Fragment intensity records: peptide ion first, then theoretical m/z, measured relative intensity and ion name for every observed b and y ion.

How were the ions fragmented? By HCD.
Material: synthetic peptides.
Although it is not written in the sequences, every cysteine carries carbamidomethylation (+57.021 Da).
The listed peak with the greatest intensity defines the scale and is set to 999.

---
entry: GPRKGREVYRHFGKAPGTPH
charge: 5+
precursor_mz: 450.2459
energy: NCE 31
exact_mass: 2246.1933
data:
  155.081: 34  # b2
  156.077: 999  # y1
  253.130: 501  # y2
  254.629: 815  # y5^2
  290.148: 35  # y6^2
  326.704: 36  # b6^2
  354.177: 38  # y3
  391.225: 28  # b7^2
  400.563: 65  # b10^3
  411.199: 201  # y4
  446.250: 61  # b11^3
  489.593: 19  # y13^3
  495.272: 73  # b12^3
  508.251: 251  # y5
  514.280: 198  # b13^3
  522.291: 14  # b9^2
  556.978: 980  # b14^3
  580.657: 300  # b15^3
  600.341: 33  # b10^2
  632.015: 22  # b17^3
  665.698: 42  # b18^3
  770.916: 21  # b13^2

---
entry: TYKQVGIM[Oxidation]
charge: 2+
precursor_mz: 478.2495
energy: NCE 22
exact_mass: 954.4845
data:
  166.053: 987  # y1
  265.118: 234  # b2
  279.137: 104  # y2
  336.159: 251  # y3
  339.184: 22  # b6^2
  393.213: 30  # b3
  395.727: 8  # b7^2
  427.726: 52  # y7^2
  435.227: 78  # y4
  521.272: 64  # b4
  563.286: 50  # y5
  620.340: 249  # b5
  677.362: 110  # b6
  691.381: 999  # y6
  790.446: 420  # b7
  854.444: 105  # y7

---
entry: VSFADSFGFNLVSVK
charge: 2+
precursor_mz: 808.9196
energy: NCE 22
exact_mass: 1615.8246
data:
  147.113: 162  # y1
  187.108: 77  # b2
  246.181: 87  # y2
  333.213: 720  # y3
  334.176: 132  # b3
  405.213: 246  # b4
  432.282: 197  # y4
  520.240: 320  # b5
  545.366: 62  # y5
  606.817: 9  # y11^2
  607.272: 146  # b6
  642.335: 39  # y12^2
  659.409: 218  # y6
  715.869: 619  # y13^2
  754.341: 222  # b7
  759.385: 172  # y14^2
  806.477: 215  # y7
  811.362: 74  # b8
  863.499: 999  # y8
  958.430: 80  # b9
  1010.567: 537  # y9
  1072.473: 35  # b10
  1097.599: 453  # y10
  1185.557: 114  # b11
  1212.626: 593  # y11
  1283.663: 315  # y12
  1284.626: 335  # b12
  1371.658: 20  # b13
  1430.731: 76  # y13
  1470.726: 30  # b14
  1517.763: 11  # y14

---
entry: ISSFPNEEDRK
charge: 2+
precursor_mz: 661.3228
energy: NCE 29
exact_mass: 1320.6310
data:
  147.113: 15  # y1
  201.123: 122  # b2
  288.155: 69  # b3
  303.214: 86  # y2
  395.688: 14  # y6^2
  418.241: 29  # y3
  444.215: 479  # y7^2
  517.749: 171  # y8^2
  547.283: 44  # y4
  561.265: 145  # y9^2
  604.781: 232  # y10^2
  676.326: 36  # y5
  790.369: 98  # y6
  887.422: 999  # y7
  1034.490: 89  # y8
  1121.522: 163  # y9
  1208.554: 122  # y10

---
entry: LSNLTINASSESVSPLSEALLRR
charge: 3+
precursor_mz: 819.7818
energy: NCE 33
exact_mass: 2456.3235
data:
  175.119: 107  # y1
  201.123: 72  # b2
  315.166: 248  # b3
  428.250: 53  # b4
  527.822: 33  # y9^2
  529.298: 50  # b5
  571.338: 44  # y10^2
  620.872: 34  # y11^2
  628.425: 44  # y5
  664.388: 111  # y12^2
  728.910: 32  # y13^2
  772.426: 160  # y14^2
  815.942: 348  # y15^2
  827.462: 36  # b8
  851.460: 297  # y16^2
  908.482: 999  # y17^2
  914.494: 35  # b9
  965.024: 755  # y18^2
  1015.547: 836  # y19^2
  1072.089: 155  # y20^2
  1129.111: 123  # y21^2
  1172.627: 130  # y22^2